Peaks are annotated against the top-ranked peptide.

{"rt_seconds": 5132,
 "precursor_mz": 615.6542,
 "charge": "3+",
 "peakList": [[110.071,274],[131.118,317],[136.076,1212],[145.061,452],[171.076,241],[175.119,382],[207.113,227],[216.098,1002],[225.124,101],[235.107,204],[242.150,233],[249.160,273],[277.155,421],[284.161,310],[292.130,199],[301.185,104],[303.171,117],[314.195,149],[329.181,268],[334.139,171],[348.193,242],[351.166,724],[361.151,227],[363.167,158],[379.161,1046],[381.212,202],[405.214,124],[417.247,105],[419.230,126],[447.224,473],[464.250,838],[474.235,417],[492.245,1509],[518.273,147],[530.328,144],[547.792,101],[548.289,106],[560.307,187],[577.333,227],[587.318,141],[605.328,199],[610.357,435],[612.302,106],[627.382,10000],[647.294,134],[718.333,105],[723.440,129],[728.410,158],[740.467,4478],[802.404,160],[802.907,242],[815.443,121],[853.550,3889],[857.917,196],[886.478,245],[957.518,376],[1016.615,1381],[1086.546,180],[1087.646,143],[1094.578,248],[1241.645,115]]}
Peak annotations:
136.076: imm. Y
957.518: y9
110.071: imm. H
1094.578: y10
886.478: y8
802.907: y14^2 iso1
242.150: b2
381.212: y3
857.917: y15-NH3^2
802.404: y14^2
728.410: y6
518.273: y4
815.443: y7
1241.645: y11
547.792: y10^2
225.124: b2-NH3
Likeliest peptide: LQAYQFHAASPLHYAK
Match confidence: good
Could also be: none in contention
Mods: none; Formula: C87H125N23O22; Measured neutral mass: 1843.941 Da; Cleavage: one end was not made by the enzyme

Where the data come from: The sample was obtained from Rattus norvegicus. Proteins were cut into peptides with trypsin. Acquisition: HCD on Orbitrap Exploris 480.